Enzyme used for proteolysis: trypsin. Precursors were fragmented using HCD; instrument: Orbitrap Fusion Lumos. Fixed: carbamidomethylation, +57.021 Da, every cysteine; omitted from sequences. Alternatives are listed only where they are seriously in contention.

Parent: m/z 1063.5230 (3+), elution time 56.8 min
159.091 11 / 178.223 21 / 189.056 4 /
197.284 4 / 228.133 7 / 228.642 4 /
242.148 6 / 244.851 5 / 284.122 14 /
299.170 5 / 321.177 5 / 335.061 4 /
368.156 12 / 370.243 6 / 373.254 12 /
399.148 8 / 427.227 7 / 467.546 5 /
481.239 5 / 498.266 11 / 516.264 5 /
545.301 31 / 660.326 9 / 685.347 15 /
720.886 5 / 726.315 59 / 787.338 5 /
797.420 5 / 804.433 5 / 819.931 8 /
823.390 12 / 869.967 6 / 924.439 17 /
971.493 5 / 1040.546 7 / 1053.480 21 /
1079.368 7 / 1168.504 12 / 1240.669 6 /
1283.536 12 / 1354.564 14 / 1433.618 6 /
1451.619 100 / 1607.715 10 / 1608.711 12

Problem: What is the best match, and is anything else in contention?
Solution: {"GAINAAWDKLGGSAGVLGVPADDETYDGDVVR": "99%"}

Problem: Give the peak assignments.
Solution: 159.091 is imm(W), 228.133 is internal IN, 242.148 is b3, 284.122 is internal PAD, 299.170 is internal AIN, 373.254 is y3, 399.148 is internal PADD, 427.227 is b5, 481.239 is b6-17, 498.266 is b6, 545.301 is y5, 660.326 is y6, 685.347 is b15(2+), 726.315 is y13(2+), 819.931 is b18(2+), 823.390 is y7, 924.439 is y8, 1040.546 is b10, 1053.480 is y9, 1168.504 is y10, 1283.536 is y11, 1354.564 is y12, 1433.618 is y13-18, 1451.619 is y13, 1607.715 is y15, 1608.711 is y15 iso1